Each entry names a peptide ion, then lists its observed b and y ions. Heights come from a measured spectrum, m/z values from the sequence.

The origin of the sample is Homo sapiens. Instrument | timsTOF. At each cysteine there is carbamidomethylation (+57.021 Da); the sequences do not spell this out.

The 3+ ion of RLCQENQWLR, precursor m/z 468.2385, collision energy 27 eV
m/z: 270.1924 Int.: 19 b2
m/z: 288.2030 Int.: 74 y2
m/z: 430.2231 Int.: 68 b3
m/z: 465.2165 Int.: 84 b7²⁺
m/z: 474.2823 Int.: 50 y3
m/z: 558.2562 Int.: 58 b8²⁺
m/z: 558.2817 Int.: 100 b4
m/z: 602.3409 Int.: 50 y4
m/z: 687.3243 Int.: 47 b5
m/z: 716.3839 Int.: 54 y5
m/z: 801.3672 Int.: 50 b6
m/z: 845.4265 Int.: 66 y6
m/z: 929.4258 Int.: 20 b7

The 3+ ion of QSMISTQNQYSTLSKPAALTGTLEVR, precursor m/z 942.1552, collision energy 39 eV
m/z: 347.1384 Int.: 59 b3
m/z: 460.2224 Int.: 64 b4
m/z: 547.2545 Int.: 49 b5
m/z: 564.3246 Int.: 81 y11²⁺
m/z: 617.3617 Int.: 21 y5
m/z: 628.3721 Int.: 75 y12²⁺
m/z: 775.4308 Int.: 74 y7
m/z: 776.3607 Int.: 23 b7
m/z: 778.9540 Int.: 25 y15²⁺
m/z: 822.4700 Int.: 25 y16²⁺
m/z: 890.4036 Int.: 79 b8
m/z: 897.9382 Int.: 87 b16²⁺
m/z: 904.0016 Int.: 58 y17²⁺
m/z: 968.0309 Int.: 70 y18²⁺
m/z: 1018.4622 Int.: 27 b9
m/z: 1025.0524 Int.: 42 y19²⁺
m/z: 1030.5891 Int.: 25 y10
m/z: 1089.0817 Int.: 63 y20²⁺
m/z: 1127.6418 Int.: 67 y11
m/z: 1139.6055 Int.: 52 y21²⁺
m/z: 1183.1216 Int.: 100 y22²⁺
m/z: 1239.6636 Int.: 9 y23²⁺
m/z: 1255.7368 Int.: 47 y12

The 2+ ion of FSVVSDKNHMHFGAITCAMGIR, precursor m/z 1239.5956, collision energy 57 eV
m/z: 547.3021 Int.: 81 y5
m/z: 635.3035 Int.: 65 b6
m/z: 763.3985 Int.: 34 b7
m/z: 808.3804 Int.: 100 y7
m/z: 877.4414 Int.: 58 b8
m/z: 992.5016 Int.: 32 y9
m/z: 1014.5003 Int.: 91 b9
m/z: 1145.5408 Int.: 36 b10
m/z: 1282.5997 Int.: 12 b11

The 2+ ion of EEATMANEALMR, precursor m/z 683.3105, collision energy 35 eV
m/z: 419.2435 Int.: 31 y3
m/z: 431.1772 Int.: 57 b4
m/z: 490.2806 Int.: 76 y4
m/z: 562.2177 Int.: 84 b5
m/z: 619.3232 Int.: 52 y5
m/z: 633.2549 Int.: 72 b6
m/z: 733.3661 Int.: 100 y6
m/z: 804.4033 Int.: 72 y7
m/z: 935.4437 Int.: 53 y8
m/z: 1036.4915 Int.: 16 y9
m/z: 1107.5286 Int.: 73 y10

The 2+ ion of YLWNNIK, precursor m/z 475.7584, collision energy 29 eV
m/z: 260.1969 Int.: 14 y2
m/z: 374.2398 Int.: 16 y3
m/z: 488.2827 Int.: 38 y4
m/z: 674.3621 Int.: 100 y5
m/z: 691.3198 Int.: 8 b5
m/z: 787.4461 Int.: 20 y6

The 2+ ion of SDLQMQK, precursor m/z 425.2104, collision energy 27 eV
m/z: 316.1503 Int.: 86 b3
m/z: 406.2119 Int.: 100 y3
m/z: 444.2089 Int.: 47 b4
m/z: 534.2704 Int.: 98 y4
m/z: 575.2494 Int.: 36 b5
m/z: 647.3545 Int.: 42 y5

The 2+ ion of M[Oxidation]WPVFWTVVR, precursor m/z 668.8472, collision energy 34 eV
m/z: 334.1220 Int.: 46 b2
m/z: 431.1747 Int.: 35 b3
m/z: 474.3035 Int.: 100 y4
m/z: 660.3828 Int.: 33 y5
m/z: 807.4512 Int.: 15 y6
m/z: 1003.5724 Int.: 51 y8

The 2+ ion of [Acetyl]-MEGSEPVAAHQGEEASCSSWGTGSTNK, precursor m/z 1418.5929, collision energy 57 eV
m/z: 447.1544 Int.: 39 b4
m/z: 664.3260 Int.: 100 y7
m/z: 850.4053 Int.: 85 y8
m/z: 937.4374 Int.: 53 y9
m/z: 1024.4694 Int.: 52 y10
m/z: 1365.5740 Int.: 73 b13

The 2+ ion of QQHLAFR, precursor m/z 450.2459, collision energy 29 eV
m/z: 322.1874 Int.: 51 y2
m/z: 393.2245 Int.: 36 y3
m/z: 394.1833 Int.: 17 b3
m/z: 506.3085 Int.: 36 y4
m/z: 643.3674 Int.: 100 y5
m/z: 771.4260 Int.: 34 y6